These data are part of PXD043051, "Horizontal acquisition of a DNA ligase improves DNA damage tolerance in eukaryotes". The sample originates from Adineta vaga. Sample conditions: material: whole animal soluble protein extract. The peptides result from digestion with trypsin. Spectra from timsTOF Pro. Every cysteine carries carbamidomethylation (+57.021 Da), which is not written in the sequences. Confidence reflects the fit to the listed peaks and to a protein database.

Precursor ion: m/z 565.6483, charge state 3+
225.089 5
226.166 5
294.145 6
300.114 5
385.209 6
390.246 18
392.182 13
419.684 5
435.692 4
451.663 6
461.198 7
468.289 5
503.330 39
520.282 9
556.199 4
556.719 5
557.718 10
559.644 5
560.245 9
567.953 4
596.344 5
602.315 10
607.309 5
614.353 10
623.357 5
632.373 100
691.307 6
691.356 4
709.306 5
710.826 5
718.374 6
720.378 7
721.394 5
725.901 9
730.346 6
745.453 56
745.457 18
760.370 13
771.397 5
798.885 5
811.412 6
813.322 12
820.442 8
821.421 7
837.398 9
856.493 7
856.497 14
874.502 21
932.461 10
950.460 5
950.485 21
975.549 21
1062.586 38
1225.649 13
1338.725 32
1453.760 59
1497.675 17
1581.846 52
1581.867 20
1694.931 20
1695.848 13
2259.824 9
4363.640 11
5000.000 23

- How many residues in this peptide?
  Peptide length = 14 residues.

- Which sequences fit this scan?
  - IKDLYSTEIEISKR | 0.99

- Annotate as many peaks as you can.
  - y3, 390.246
- internal-DLY, 392.182
- y4, 503.330
- parent-H2O^3, 559.644
- y5, 632.373
- y12-H2O^2, 718.374
- y6, 745.457
- y7-H2O, 856.493
- y7, 874.502
- b8-H2O, 932.461
- b8, 950.485
- y8, 975.549
- y9, 1062.586
- y10, 1225.649
- y11, 1338.725
- y12, 1453.760
- y13, 1581.846
- parent, 1694.931

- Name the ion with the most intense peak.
  m/z 632.373 is y5: the last 5 residues (EISKR), charge 1+.

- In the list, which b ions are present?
  b8.